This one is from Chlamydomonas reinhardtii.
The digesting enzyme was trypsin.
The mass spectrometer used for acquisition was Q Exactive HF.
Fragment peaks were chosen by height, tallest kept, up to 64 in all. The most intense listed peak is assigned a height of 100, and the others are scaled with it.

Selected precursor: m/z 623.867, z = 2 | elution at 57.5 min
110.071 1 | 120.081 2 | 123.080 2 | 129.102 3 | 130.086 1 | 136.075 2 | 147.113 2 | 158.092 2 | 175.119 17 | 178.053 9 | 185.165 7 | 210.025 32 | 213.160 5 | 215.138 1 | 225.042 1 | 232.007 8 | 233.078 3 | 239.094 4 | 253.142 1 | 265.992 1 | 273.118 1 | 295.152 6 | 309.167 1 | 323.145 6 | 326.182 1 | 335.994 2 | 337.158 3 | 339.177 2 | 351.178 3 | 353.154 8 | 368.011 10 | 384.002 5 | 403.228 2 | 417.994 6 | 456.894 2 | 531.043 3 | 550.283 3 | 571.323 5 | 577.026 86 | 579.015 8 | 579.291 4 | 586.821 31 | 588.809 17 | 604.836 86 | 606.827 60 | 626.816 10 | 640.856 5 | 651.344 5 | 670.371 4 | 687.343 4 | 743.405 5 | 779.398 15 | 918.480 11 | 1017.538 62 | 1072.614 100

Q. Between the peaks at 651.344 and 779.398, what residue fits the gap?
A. Spacing 128.054 -> glutamine (Q), residue mass 128.059.

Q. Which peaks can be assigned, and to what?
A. 1072.614 [b9] | 1017.538 [y8-NH3] | 175.119 [y1] | 779.398 [y6] | 918.480 [y7-NH3] | 185.165 [a2] | 213.160 [b2] | 651.344 [y5] | 120.081 [Imm-F] | 403.228 [y3] | 158.092 [y1-NH3] | 326.182 [y5^2] | 273.118 [y2-NH3]

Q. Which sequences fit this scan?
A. IVVRQTFLDR
Probability correct: 98%

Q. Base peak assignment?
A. The peak at m/z 1072.614 is b9: the first 9 residues (IVVRQTFLD), charge 1+.